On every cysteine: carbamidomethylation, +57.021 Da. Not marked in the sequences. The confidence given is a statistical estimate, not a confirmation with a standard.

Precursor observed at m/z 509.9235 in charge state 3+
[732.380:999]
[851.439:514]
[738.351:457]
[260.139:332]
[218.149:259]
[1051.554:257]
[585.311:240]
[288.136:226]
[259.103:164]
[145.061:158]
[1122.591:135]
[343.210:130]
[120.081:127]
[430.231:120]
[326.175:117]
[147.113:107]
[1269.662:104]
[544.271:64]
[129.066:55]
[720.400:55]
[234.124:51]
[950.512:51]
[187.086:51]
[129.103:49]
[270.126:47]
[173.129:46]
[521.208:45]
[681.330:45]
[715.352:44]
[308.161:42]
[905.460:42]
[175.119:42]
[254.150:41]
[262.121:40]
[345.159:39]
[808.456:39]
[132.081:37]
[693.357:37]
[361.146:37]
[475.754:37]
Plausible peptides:
#1 SGNFATVIGHNPDAK [confident]
Chemical formula: C66H102N20O22
Monoisotopic mass: 1526.7478 Da
Error: +0.6 ppm
Intensity explained: 50%
Bonds covered: 12 of 14
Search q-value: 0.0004
Protein's organism: Spodoptera frugiperda
Marked peaks: 120.081 imm(F), 129.103 y1-H2O, 145.061 b2, 147.113 y1, 218.149 y2, 234.124 int(NF-CO), 259.103 b3, 262.121 int(NF), 430.231 y4, 475.754 y9++, 544.271 y5, 681.330 y6, 738.351 y7, 851.439 y8, 950.512 y9, 1051.554 y10, 1122.591 y11, 1269.662 y12

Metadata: Species in the dataset: Spodoptera frugiperda and Trichoplusia ni. Sample conditions: strain: High Five; material: cells; extract: tryptic peptides, high pH reversed-phase prefractionated; method: MaxQuant Andromeda peak list, HCD FTMS. enzyme=trypsin. Fragment peaks have been charge-reduced to 1+ wherever their charge could be determined.